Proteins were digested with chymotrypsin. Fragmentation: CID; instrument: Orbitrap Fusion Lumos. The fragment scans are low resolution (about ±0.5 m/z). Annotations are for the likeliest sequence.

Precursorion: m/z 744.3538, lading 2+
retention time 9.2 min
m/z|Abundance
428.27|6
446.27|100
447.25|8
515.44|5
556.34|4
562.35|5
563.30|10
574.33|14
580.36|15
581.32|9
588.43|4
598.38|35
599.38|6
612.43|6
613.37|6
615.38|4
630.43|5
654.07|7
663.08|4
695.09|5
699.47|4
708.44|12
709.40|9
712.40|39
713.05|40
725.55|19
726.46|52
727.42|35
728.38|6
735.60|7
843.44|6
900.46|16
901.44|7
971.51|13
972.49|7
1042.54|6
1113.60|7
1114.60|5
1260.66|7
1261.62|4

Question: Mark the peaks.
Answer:
mz,ion
428.27,b4-H2O+
446.27,b4+
447.25,b4+ M+1
563.30,b14-H2O++
588.43,b6+
615.38,y5+
695.09,y15++
712.40,y7-NH3+
735.60,precursor-H2O++
843.44,y9+
900.46,y10+
901.44,y10+ M+1
971.51,y11+
972.49,y11+ M+1
1042.54,y12+
1113.60,y13+
1114.60,y13+ M+1
1260.66,y14+
1261.62,y14+ M+1

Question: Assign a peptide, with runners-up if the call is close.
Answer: VKM[Oxidation]AAAGGGGGGGRYY
Reliability: confident

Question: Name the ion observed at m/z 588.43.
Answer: The peak at m/z 588.43 comes from b6+, that is, the first 6 residues (VKMAAA), charge 1+.

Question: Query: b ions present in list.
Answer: b4 and b6.

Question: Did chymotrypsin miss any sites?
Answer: 1, after Y15.